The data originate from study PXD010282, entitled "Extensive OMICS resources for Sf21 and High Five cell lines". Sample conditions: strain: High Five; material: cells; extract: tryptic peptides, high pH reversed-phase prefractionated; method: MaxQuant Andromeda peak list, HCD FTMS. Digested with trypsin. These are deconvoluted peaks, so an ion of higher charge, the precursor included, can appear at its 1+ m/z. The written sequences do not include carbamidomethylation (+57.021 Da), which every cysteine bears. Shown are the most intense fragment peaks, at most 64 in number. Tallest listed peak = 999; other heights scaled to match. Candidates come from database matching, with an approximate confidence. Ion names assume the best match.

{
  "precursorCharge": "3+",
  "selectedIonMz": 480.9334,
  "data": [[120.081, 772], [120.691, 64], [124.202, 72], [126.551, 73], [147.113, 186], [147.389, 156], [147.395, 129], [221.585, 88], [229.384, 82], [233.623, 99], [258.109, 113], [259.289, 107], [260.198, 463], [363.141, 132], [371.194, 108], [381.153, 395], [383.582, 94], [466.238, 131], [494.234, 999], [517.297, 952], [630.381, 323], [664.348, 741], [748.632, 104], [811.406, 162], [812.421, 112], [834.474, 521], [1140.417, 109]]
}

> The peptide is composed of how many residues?
13 amino acid residues.

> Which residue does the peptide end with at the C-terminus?
Lysine (K).

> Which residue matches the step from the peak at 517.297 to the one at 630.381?
gap=113.084; residue=leucine or isoleucine (L/I); residue mass=113.084

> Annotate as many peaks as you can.
mz,ion
147.113,y1+ +K
260.198,y2+ +I
517.297,y5+ +AAD
630.381,y6+ +I
834.474,y8+ +GF
381.153,b3+ +HEN
494.234,b4+ +I
664.348,b6+ +LG
811.406,b7+ +F
363.141,b3-H2O+
258.109,int(AAD)
371.194,int(IAAD)
120.081,imm F

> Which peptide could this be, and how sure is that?
HENILGFIAADIK, probability 0.99

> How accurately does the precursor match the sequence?
+0.8 ppm, based on a calculated m/z of 480.9330.

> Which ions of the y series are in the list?
y1, y2, y5, y6 and y8.